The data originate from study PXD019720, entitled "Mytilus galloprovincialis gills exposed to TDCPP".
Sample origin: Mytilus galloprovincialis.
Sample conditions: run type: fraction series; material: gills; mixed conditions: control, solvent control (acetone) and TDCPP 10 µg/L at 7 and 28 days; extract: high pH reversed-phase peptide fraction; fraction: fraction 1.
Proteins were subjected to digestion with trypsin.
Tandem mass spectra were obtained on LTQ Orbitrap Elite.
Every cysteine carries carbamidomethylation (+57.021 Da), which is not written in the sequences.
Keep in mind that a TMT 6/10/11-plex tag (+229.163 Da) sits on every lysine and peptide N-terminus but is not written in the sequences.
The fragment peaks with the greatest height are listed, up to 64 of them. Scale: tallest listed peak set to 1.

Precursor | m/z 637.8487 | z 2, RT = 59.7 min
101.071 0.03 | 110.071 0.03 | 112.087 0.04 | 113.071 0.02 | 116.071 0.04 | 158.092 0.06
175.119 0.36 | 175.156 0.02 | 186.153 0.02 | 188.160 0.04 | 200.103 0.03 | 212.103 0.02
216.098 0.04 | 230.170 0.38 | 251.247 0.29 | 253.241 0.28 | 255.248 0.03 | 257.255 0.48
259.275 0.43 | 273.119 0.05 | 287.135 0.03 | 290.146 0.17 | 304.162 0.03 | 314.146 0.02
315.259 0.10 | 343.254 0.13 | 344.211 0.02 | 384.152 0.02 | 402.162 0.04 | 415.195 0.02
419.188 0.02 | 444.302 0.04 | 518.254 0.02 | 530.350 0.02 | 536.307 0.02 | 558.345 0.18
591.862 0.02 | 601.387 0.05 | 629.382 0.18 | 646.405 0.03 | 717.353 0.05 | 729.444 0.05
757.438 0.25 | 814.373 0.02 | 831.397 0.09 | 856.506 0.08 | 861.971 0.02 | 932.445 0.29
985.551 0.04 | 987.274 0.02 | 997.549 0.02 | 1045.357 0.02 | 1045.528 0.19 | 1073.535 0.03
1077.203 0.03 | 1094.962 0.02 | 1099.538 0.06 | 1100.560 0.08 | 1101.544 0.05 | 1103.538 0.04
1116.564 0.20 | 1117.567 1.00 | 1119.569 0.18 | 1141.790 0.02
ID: ITNAQVEDR
Match probability: 99%
Modifications: only the fixed ones
Monoisotopic mass: 1273.6829 Da
Error: -0.1 ppm
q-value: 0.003
Source protein: Heparan sulfate proteoglycan 2 (Perlecan) (MGAL_10B066868, A0A8B6E7A6)
Residues: 316-324
Measured neutral mass: 1273.683 Da
Order not fixed by the main ion series: none
Assignments: 101.071 -> imm. Q; 112.087 -> imm. R-NH3; 158.092 -> y1-NH3; 175.119 -> y1; 230.170 -> tag ion; 273.119 -> y2-NH3; 287.135 -> internal-TNA; 290.146 -> y2; 314.146 -> internal-NAQ; 315.259 -> a1; 343.254 -> b1; 402.162 -> y3-NH3; 415.195 -> internal-TNAQ; 419.188 -> y3; 444.302 -> b2; 518.254 -> y4; 530.350 -> a3; 558.345 -> b3; 601.387 -> a4; 629.382 -> b4; 717.353 -> y6; 729.444 -> a5; 757.438 -> b5; 814.373 -> y7-NH3; 831.397 -> y7; 856.506 -> b6; 932.445 -> y8; 985.551 -> b7